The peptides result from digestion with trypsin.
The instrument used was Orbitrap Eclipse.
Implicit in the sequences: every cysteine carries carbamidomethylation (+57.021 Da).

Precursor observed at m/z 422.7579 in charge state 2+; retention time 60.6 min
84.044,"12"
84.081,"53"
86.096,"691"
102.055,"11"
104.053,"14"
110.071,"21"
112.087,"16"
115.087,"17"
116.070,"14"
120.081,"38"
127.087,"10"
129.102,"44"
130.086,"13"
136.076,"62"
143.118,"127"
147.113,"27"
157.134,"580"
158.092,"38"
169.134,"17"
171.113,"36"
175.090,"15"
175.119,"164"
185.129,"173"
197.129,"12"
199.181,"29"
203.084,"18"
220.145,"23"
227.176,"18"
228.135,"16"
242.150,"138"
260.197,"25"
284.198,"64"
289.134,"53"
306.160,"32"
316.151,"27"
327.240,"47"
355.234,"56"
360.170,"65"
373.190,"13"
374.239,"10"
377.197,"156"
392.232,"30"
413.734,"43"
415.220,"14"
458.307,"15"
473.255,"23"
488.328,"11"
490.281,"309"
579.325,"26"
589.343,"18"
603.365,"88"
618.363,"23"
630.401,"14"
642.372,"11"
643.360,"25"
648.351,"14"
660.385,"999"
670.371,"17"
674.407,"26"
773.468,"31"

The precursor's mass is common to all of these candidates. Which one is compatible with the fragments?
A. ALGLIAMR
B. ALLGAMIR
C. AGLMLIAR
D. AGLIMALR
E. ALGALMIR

A
b and y ions matched to peaks: 10 for A, 6 for B, 5 for C, 6 for D and 6 for E.

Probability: 0.99
Peak annotations:
86.096: immonium L/I
104.053: immonium M
112.087: immonium R-NH3
143.118: int(LG-CO)
157.134: a2+
158.092: y1-NH3+
171.113: int(LG)
175.090: int(AM-CO)
175.119: y1+
185.129: b2+
199.181: int(LI-CO)
203.084: int(AM)
227.176: int(LI)
242.150: b3+
284.198: int(LGL)
289.134: y2-NH3+
306.160: y2+
327.240: a4+
355.234: b4+
360.170: y3-NH3+
377.197: y3+
473.255: y4-NH3+
490.281: y4+
603.365: y5+
643.360: y6-NH3+
660.385: y6+
773.468: y7+